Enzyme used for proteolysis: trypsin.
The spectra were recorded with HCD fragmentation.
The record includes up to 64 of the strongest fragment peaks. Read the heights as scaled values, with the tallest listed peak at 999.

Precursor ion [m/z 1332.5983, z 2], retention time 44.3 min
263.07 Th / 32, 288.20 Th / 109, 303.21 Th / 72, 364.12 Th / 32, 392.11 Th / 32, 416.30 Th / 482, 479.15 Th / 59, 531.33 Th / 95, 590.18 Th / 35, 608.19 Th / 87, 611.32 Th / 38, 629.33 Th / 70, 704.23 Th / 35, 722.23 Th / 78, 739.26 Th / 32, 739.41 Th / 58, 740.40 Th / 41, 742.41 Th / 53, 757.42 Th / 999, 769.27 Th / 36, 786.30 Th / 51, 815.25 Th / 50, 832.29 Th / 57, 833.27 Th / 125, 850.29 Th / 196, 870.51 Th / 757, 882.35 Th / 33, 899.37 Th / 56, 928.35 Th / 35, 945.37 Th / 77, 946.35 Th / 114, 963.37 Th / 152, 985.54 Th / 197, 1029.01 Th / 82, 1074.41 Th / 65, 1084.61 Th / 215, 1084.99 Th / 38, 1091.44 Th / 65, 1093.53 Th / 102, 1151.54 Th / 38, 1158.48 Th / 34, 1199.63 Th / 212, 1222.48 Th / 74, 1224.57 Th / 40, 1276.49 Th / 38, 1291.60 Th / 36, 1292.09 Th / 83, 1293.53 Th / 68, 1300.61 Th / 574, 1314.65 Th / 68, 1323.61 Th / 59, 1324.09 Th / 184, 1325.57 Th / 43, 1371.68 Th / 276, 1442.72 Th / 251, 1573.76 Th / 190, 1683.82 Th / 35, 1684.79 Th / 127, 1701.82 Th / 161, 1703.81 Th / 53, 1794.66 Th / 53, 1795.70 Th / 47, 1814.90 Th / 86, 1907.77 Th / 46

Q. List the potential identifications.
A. {"SEM(+15.99)DENQIQMAGDDVDLPEDLRK": 0.99}

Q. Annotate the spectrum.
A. 303.21 (y2), 416.30 (y3), 531.33 (y4), 757.42 (y6), 870.51 (y7), 985.54 (y8), 1084.61 (y9), 1199.63 (y10), 1314.65 (y11), 1371.68 (y12), 1442.72 (y13), 1573.76 (y14), 1701.82 (y15), 1814.90 (y16), 1029.01 (y18(2+)), 1093.53 (y19(2+)), 1224.57 (y21(2+)), 364.12 (b3), 479.15 (b4), 608.19 (b5), 722.23 (b6), 850.29 (b7), 963.37 (b8), 1091.44 (b9), 1222.48 (b10), 1907.77 (b17), 739.41 (y6-18), 740.40 (y6-17), 1683.82 (y15-18), 1684.79 (y15-17), 590.18 (b5-18), 704.23 (b6-18), 786.30 (b7-64), 833.27 (b7-17), 899.37 (b8-64), 945.37 (b8-18), 946.35 (b8-17), 1074.41 (b9-17), 1158.48 (b10-64), 1276.49 (b11-17), 1324.09 (precursor-17(2+)), 263.07 (int. M(+15.99)D), 392.11 (int. EM(+15.99)D), 611.32 (int. PEDLR)

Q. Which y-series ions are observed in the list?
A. y2, y3, y4, y6, y7, y8, y9, y10, y11, y12, y13, y14, y15, y16, y18, y19 and y21.

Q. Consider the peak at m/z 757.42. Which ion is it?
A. It is y6 at m/z 757.42: the last 6 residues (PEDLRK), charge 1+.

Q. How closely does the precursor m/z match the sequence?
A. The calculated m/z comes out at 1332.5918, for an error of +4.9 ppm.

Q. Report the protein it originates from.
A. Complexin-4 (CPLX4, Q7Z7G2), residues 86 to 108.